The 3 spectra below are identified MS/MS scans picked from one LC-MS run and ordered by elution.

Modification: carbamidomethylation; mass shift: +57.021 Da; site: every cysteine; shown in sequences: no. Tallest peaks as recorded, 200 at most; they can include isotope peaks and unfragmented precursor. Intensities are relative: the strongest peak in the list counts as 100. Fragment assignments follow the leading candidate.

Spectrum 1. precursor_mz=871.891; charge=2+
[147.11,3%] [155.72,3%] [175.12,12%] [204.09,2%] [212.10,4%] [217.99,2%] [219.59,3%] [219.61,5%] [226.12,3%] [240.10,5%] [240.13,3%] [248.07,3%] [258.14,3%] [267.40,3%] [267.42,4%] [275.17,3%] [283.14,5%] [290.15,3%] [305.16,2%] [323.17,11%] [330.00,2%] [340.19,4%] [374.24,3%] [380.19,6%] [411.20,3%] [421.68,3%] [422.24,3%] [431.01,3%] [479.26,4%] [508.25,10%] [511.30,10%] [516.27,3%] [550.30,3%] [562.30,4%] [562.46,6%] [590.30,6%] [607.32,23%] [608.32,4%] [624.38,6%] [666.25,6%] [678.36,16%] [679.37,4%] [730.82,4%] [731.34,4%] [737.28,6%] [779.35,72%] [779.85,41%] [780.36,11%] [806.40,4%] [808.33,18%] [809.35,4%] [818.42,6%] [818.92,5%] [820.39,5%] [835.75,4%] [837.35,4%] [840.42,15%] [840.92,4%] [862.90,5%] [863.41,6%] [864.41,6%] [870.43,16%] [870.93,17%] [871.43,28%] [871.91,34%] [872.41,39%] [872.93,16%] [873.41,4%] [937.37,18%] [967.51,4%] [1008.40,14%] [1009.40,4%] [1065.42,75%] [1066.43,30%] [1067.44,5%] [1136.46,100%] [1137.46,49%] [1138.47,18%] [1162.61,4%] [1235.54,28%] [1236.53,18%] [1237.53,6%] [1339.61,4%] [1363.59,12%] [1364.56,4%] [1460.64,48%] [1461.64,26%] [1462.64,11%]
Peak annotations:
* 175.12 = y1
* 212.10 = GGP internal
* 226.12 = PQ internal
* 248.07 = CS internal
* 283.14 = b4
* 290.15 = y2
* 323.17 = PPQ internal
* 380.19 = b5
* 422.24 = PPQV internal
* 508.25 = b6
* 550.30 = PPQVAG internal
* 590.30 = b7-NH3
* 607.32 = b7
* 608.32 = b7 M+1
* 666.25 = y5
* 678.36 = b8
* 679.37 = b8 M+1
* 730.82 = y14²⁺
* 737.28 = y6
* 779.35 = y15²⁺
* 779.85 = y15²⁺ M+1
* 780.36 = y15²⁺ M+2
* 808.33 = y7
* 937.37 = y8
* 1008.40 = y9
* 1009.40 = y9 M+1
* 1065.42 = y10
* 1066.43 = y10 M+1
* 1067.44 = y10 M+2
* 1136.46 = y11
* 1137.46 = y11 M+1
* 1138.47 = y11 M+2
* 1235.54 = y12
* 1236.53 = y12 M+1
* 1237.53 = y12 M+2
* 1363.59 = y13
* 1460.64 = y14
* 1461.64 = y14 M+1
* 1462.64 = y14 M+2
Leading candidate: AGGPPQVAGAQ(+0.98)AACSEDR - confident

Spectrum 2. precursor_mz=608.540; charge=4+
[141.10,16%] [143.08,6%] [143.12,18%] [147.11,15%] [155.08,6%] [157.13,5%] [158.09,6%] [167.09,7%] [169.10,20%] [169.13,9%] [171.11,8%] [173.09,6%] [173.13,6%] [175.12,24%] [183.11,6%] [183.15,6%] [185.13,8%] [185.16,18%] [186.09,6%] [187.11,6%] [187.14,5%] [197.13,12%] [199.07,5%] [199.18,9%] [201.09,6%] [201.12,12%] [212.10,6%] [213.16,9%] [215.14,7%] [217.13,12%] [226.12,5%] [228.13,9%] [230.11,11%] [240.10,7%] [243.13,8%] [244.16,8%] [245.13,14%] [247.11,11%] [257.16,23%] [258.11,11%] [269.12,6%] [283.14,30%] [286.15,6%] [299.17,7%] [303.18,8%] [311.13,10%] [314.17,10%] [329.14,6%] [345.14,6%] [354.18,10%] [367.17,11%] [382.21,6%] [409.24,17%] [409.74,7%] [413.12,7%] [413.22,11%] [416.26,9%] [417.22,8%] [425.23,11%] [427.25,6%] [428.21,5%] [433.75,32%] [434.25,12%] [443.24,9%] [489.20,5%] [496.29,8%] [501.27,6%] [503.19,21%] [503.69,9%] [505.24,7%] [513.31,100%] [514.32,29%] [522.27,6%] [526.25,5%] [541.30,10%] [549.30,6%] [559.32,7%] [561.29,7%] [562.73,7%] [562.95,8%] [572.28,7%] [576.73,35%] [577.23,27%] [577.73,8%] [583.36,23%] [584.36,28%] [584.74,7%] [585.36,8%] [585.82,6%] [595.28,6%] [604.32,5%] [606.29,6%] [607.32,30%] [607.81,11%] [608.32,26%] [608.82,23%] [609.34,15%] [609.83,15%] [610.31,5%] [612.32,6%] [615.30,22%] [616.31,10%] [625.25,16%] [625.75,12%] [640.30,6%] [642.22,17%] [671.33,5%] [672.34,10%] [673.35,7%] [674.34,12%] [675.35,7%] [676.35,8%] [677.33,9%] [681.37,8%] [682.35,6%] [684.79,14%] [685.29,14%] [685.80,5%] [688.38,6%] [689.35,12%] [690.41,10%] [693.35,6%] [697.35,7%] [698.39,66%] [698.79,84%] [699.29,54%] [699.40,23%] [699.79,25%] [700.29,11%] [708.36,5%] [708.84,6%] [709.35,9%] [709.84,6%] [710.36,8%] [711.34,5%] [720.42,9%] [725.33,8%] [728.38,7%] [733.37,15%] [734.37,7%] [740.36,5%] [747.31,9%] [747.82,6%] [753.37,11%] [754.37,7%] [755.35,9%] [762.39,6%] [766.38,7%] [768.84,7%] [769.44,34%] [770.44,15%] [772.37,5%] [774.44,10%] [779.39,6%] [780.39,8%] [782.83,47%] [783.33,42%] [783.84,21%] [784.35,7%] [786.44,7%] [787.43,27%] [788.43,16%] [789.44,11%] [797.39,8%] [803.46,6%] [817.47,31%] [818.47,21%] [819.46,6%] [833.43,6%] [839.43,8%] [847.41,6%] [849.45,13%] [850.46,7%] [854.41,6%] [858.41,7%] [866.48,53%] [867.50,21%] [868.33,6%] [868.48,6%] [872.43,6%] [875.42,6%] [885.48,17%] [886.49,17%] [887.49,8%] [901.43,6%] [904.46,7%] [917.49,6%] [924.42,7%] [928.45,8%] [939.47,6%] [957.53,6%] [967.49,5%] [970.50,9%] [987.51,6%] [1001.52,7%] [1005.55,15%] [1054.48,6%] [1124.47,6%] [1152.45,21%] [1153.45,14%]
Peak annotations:
* 141.10 = PA-CO internal
* 158.09 = y1-NH3
* 169.10 = PA internal
* 175.12 = y1
* 186.09 = AN internal
* 212.10 = b2-H2O
* 217.13 = FP-CO internal
* 230.11 = b2
* 245.13 = FP internal
* 257.16 = y4²⁺
* 283.14 = PAN internal
* 286.15 = y2-NH3
* 303.18 = y2
* 354.18 = APAN internal
* 367.17 = b3
* 413.12 = HCD internal
* 413.22 = PFPA internal
* 416.26 = y3
* 425.23 = y8-NH3²⁺
* 433.75 = y8²⁺
* 434.25 = y8²⁺ M+1
* 496.29 = y4-NH3
* 503.19 = b8²⁺
* 503.69 = b8²⁺ M+1
* 513.31 = y4
* 514.32 = y4 M+1
* 522.27 = PAPANA internal
* 576.73 = b9²⁺
* 577.23 = b9²⁺ M+1
* 577.73 = b9²⁺ M+2
* 584.36 = y5
* 585.36 = y5 M+1
* 625.25 = b10²⁺
* 625.75 = b10²⁺ M+1
* 642.22 = b5
* 681.37 = y6-NH3
* 698.39 = y6
* 698.79 = b11²⁺
* 699.29 = b11²⁺ M+1
* 699.40 = y6 M+1
* 699.79 = b11²⁺ M+2
* 700.29 = b11²⁺ M+3
* 755.35 = PEHFPF internal
* 769.44 = y7
* 770.44 = y7 M+1
* 782.83 = b13²⁺
* 783.33 = b13²⁺ M+1
* 783.84 = b13²⁺ M+2
* 849.45 = y8-NH3
* 850.46 = y8-NH3 M+1
* 866.48 = y8
* 868.33 = b7
* 1152.45 = b9
* 1153.45 = b9 M+1
Leading candidate: TQHCDPEHFPFPAPANAPLQR as its M+1 isotope - fairly confident

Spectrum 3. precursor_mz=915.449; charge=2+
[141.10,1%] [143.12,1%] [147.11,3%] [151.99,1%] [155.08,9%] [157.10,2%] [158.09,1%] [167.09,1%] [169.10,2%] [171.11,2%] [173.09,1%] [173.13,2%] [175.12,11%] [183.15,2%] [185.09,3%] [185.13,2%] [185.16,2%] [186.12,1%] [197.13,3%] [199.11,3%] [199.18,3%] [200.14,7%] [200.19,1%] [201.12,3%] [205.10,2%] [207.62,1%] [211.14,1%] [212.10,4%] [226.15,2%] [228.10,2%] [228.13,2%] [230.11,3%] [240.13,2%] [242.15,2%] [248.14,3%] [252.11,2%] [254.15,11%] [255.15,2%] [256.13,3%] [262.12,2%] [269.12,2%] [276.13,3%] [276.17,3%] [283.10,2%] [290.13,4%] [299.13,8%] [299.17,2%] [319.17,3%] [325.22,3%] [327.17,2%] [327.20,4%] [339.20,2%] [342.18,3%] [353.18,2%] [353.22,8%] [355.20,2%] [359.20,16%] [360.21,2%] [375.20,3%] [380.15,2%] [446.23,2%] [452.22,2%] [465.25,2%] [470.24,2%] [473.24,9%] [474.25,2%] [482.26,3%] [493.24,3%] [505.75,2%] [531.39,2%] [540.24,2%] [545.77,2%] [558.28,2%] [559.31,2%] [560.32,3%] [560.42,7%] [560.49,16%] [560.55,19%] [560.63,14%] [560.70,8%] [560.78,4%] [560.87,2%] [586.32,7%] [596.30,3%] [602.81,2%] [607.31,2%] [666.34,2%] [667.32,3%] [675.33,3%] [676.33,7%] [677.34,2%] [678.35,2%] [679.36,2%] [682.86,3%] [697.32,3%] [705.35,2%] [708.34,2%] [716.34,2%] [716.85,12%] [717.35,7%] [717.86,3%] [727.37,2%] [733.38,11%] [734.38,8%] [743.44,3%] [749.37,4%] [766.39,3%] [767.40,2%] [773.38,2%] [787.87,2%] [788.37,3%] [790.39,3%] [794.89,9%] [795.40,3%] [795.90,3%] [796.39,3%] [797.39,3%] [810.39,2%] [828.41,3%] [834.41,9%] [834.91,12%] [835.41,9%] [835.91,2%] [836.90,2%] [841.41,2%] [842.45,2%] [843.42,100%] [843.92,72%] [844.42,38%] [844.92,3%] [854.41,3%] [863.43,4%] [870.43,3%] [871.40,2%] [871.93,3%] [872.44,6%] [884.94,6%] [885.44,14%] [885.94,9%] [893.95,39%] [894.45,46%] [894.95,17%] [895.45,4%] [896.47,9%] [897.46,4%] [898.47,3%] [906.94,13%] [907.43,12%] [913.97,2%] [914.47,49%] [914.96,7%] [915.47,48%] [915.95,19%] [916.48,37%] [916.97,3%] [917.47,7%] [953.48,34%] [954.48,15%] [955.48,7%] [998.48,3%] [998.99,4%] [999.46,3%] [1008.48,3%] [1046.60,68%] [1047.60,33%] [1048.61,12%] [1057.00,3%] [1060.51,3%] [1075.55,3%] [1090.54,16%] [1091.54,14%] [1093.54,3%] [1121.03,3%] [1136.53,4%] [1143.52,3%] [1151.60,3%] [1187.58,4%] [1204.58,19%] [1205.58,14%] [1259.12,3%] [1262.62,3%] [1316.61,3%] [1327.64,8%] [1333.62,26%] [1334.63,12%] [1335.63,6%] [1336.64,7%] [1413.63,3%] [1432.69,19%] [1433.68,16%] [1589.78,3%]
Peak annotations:
* 155.08 = PG internal
* 157.10 = GV internal
* 158.09 = y1-NH3
* 175.12 = y1
* 185.09 = PS internal
* 200.14 = LN-CO internal
* 212.10 = NP internal
* 228.13 = LN internal
* 252.11 = NH internal
* 254.15 = PGV internal
* 255.15 = PGV internal M+1
* 299.13 = b3
* 342.18 = y3-NH3
* 353.22 = PGVV internal
* 359.20 = y3
* 360.21 = y3 M+1
* 375.20 = FLN internal
* 473.24 = y4
* 474.25 = y4 M+1
* 482.26 = PGVVE internal
* 540.24 = b10-H2O²⁺
* 545.77 = y9²⁺
* 586.32 = y5
* 596.30 = PGVVEN internal
* 667.32 = y11²⁺
* 708.34 = y12-NH3²⁺
* 716.85 = y12²⁺
* 717.35 = y12²⁺ M+1
* 766.39 = y13²⁺
* 794.89 = y14²⁺
* 795.40 = y14²⁺ M+1
* 795.90 = y14²⁺ M+2
* 834.41 = y15-H2O²⁺
* 834.91 = y15-NH3²⁺
* 835.41 = y15-NH3²⁺ M+1
* 835.91 = y15-NH3²⁺ M+2
* 843.42 = y15²⁺
* 843.92 = y15²⁺ M+1
* 844.42 = y15²⁺ M+2
* 844.92 = y15²⁺ M+3
* 896.47 = y7
* 897.46 = y7 M+1
* 898.47 = y7 M+2
* 906.94 = precursor-NH3²⁺
* 907.43 = precursor-NH3²⁺ M+1
* 953.48 = y8
* 954.48 = y8 M+1
* 955.48 = y8 M+2
* 1090.54 = y9
* 1091.54 = y9 M+1
* 1204.58 = y10
* 1205.58 = y10 M+1
* 1316.61 = y11-NH3
* 1333.62 = y11
* 1432.69 = y12
Leading candidate: (+43.01)-TPGVVENHGYFLNPSR - confident

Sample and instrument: The specimen is from Homo sapiens. Sample conditions: strain: NB4; material: cells; medium: RPMI-1640; method: label-free nanoLC-MS/MS, Q Exactive, Top10 HCD. The proteins had been digested by trypsin. Fragmentation = HCD.